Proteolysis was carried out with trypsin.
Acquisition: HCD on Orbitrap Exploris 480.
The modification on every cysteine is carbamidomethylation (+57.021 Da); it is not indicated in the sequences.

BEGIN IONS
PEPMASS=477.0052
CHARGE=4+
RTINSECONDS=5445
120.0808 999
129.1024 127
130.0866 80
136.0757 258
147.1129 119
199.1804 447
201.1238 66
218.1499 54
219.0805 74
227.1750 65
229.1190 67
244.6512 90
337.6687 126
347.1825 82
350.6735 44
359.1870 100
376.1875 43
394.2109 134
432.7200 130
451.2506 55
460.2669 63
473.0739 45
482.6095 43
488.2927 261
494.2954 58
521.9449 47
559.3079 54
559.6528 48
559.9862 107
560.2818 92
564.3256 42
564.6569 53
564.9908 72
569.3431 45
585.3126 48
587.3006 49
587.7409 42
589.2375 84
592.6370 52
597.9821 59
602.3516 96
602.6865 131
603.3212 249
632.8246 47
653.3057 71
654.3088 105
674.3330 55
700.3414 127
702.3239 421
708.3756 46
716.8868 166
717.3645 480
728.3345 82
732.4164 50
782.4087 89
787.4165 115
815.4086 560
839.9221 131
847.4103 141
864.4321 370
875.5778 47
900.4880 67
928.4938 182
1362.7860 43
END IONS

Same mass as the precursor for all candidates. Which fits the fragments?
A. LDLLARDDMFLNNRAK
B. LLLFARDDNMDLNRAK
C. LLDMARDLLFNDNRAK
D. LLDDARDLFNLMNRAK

The peptide is LLDMARDLLFNDNRAK (C). b and y ion matches: 8 for A, 9 for B, 18 for C and 12 for D.

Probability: 0.99
Matched peaks:
* 120.0808 = immonium F
* 129.1024 = y1-18
* 130.0866 = y1-17
* 147.1129 = y1
* 199.1804 = a2
* 201.1238 = y2-17
* 218.1499 = y2
* 227.1750 = b2
* 229.1190 = int LD
* 244.6512 = y4^2+
* 350.6735 = y6-17^2+
* 359.1870 = y6^2+
* 432.7200 = y7^2+
* 488.2927 = y4
* 521.9449 = y13^3+
* 560.2818 = y14^3+
* 585.3126 = y5-18
* 597.9821 = y15^3+
* 603.3212 = y5
* 700.3414 = y6-17
* 708.3756 = y12-17^2+
* 716.8868 = y12^2+
* 717.3645 = y6
* 782.4087 = y13^2+
* 787.4165 = a7
* 815.4086 = b7
* 839.9221 = y14^2+
* 847.4103 = y7-17
* 864.4321 = y7
* 928.4938 = b8